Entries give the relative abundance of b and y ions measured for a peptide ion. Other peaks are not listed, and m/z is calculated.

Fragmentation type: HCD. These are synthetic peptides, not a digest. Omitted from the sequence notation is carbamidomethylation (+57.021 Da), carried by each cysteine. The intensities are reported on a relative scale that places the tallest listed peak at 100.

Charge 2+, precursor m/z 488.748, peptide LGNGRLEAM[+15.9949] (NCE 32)
166.053, 77 = y1;
171.113, 23 = b2;
237.090, 29 = y2;
285.156, 3 = b3;
342.177, 1 = b4;
403.695, 1 = y7 2+;
406.225, 1 = b8 2+;
432.206, 4 = y8 2+;
479.217, 2 = y4;
498.278, 10 = b5;
611.362, 4 = b6;
635.318, 3 = y5;
692.340, 24 = y6;
740.405, 48 = b7;
806.383, 42 = y7;
811.442, 35 = b8;
863.404, 100 = y8

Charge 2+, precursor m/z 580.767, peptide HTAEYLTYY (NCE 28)
182.081, 91 = y1;
239.114, 16 = b2;
301.632, 1 = b5 2+;
310.151, 4 = b3;
345.145, 100 = y2;
358.174, 5 = b6 2+;
408.698, 17 = b7 2+;
439.194, 22 = b4;
446.192, 6 = y3;
490.230, 1 = b8 2+;
559.276, 1 = y4;
602.257, 51 = b5;
715.341, 50 = b6;
816.389, 66 = b7;
979.452, 19 = b8

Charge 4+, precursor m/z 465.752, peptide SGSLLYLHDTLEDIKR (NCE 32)
145.061, 34 = b2;
152.111, 1 = y2 2+;
175.119, 20 = y1;
208.653, 37 = y3 2+;
232.093, 14 = b3;
266.166, 6 = y4 2+;
303.214, 22 = y2;
330.687, 3 = y5 2+;
345.177, 2 = b4;
376.200, 11 = y9 3+;
387.229, 3 = y6 2+;
413.895, 8 = y10 3+;
416.298, 19 = y3;
437.753, 3 = y7 2+;
458.261, 1 = b5;
468.249, 13 = y11 3+;
495.267, 11 = y8 2+;
505.944, 19 = y12 3+;
531.325, 22 = y4;
543.638, 2 = y13 3+;
563.796, 100 = y9 2+;
572.649, 1 = y14 3+;
620.338, 44 = y10 2+;
660.367, 27 = y5;
701.870, 44 = y11 2+;
758.412, 40 = y12 2+;
773.452, 11 = y6;
814.954, 4 = y13 2+;
858.470, 2 = y14 2+;
874.499, 20 = y7;
986.494, 1 = b9;
989.526, 34 = y8;
1126.585, 11 = y9;
1239.669, 3 = y10

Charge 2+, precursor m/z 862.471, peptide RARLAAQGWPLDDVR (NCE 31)
175.119, 30 = y1;
228.146, 1 = b2;
274.187, 100 = y2;
384.247, 1 = b3;
389.214, 24 = y3;
505.786, 1 = b9 2+;
668.368, 7 = b12 2+;
714.378, 4 = y6;
725.881, 10 = b13 2+;
775.415, 2 = b14 2+;
784.421, 7 = y14 2+

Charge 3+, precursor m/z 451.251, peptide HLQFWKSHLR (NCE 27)
175.119, 16 = y1;
213.135, 6 = y3 2+;
251.150, 30 = b2;
256.651, 17 = y4 2+;
288.203, 9 = y2;
320.698, 9 = y5 2+;
356.682, 3 = b5 2+;
379.209, 13 = b3;
413.738, 6 = y6 2+;
425.262, 21 = y3;
464.245, 5 = b7 2+;
487.272, 9 = y7 2+;
512.294, 100 = y4;
526.277, 38 = b4;
532.775, 3 = b8 2+;
551.301, 16 = y8 2+;
607.843, 42 = y9 2+;
640.389, 44 = y5;
712.357, 20 = b5;
826.468, 11 = y6;
840.452, 3 = b6;
973.537, 9 = y7

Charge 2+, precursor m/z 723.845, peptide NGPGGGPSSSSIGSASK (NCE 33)
147.113, 7 = y1;
172.072, 3 = b2;
234.145, 20 = y2;
269.124, 18 = b3;
305.182, 9 = y3;
326.146, 8 = b4;
392.214, 8 = y4;
449.235, 34 = y5;
504.254, 19 = y11 2+;
561.275, 4 = y13 2+;
562.320, 10 = y6;
638.312, 100 = y15 2+;
649.352, 7 = y7;
666.823, 28 = y16 2+;
736.384, 14 = y8;
823.416, 14 = y9;
910.448, 8 = y10;
1007.500, 52 = y11;
1064.522, 31 = y12;
1121.543, 19 = y13;
1178.565, 25 = y14;
1275.618, 7 = y15

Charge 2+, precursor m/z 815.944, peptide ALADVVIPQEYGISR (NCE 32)
175.119, 2 = y1;
185.128, 11 = b2;
256.166, 3 = b3;
262.151, 2 = y2;
371.193, 13 = b4;
375.235, 1 = y3;
432.257, 2 = y4;
470.261, 17 = b5;
475.241, 4 = y8 2+;
531.783, 1 = y9 2+;
569.329, 14 = b6;
595.320, 5 = y5;
682.413, 2 = b7;
724.362, 2 = y6;
852.421, 2 = y7;
949.474, 100 = y8;
1062.558, 29 = y9;
1161.626, 25 = y10;
1260.695, 4 = y11;
1375.722, 3 = y12;
1446.759, 2 = y13

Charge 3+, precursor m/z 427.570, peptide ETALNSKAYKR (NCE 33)
175.119, 41 = y1;
231.098, 4 = b2;
233.642, 2 = y3 2+;
269.161, 3 = y4 2+;
303.214, 9 = y2;
333.208, 14 = y5 2+;
376.724, 36 = y6 2+;
408.217, 2 = b8 2+;
433.746, 92 = y7 2+;
466.277, 34 = y3;
490.288, 66 = y8 2+;
525.806, 64 = y9 2+;
537.314, 100 = y4;
576.330, 8 = y10 2+;
665.409, 31 = y5;
752.441, 40 = y6;
866.484, 38 = y7;
979.568, 3 = y8

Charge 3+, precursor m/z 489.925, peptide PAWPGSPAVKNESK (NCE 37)
147.113, 21 = y1;
169.097, 100 = b2;
234.145, 47 = y2;
239.119, 5 = y4 2+;
303.166, 2 = y5 2+;
352.701, 2 = y6 2+;
355.176, 21 = b3;
363.187, 5 = y3;
388.219, 3 = y7 2+;
436.745, 46 = y8 2+;
452.229, 2 = b4;
477.230, 43 = y4;
480.261, 16 = y9 2+;
508.772, 7 = y10 2+;
557.299, 45 = y11 2+;
596.283, 16 = b6;
605.325, 50 = y5;
650.338, 2 = y12 2+;
704.394, 37 = y6;
764.373, 1 = b8;
775.431, 30 = y7;
863.441, 2 = b9;
872.484, 62 = y8;
959.516, 11 = y9;
1016.537, 25 = y10;
1113.590, 18 = y11

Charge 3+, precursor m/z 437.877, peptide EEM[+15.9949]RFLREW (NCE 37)
205.097, 21 = y1;
334.140, 5 = y2;
375.700, 1 = y5 2+;
453.751, 45 = y6 2+;
489.745, 3 = b7 2+;
490.241, 100 = y3;
527.269, 12 = y7 2+;
591.790, 3 = y8 2+;
603.325, 79 = y4;
750.393, 30 = y5

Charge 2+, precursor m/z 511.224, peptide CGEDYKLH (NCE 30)
156.077, 100 = y1;
218.059, 31 = b2;
269.161, 28 = y2;
280.663, 3 = y4 2+;
338.177, 3 = y5 2+;
347.102, 26 = b3;
397.256, 14 = y3;
402.698, 3 = y6 2+;
431.209, 10 = y7 2+;
433.689, 1 = b7 2+;
462.129, 20 = b4;
560.319, 23 = y4;
625.192, 6 = b5;
675.346, 27 = y5;
753.287, 5 = b6;
804.389, 18 = y6;
861.410, 25 = y7;
866.371, 18 = b7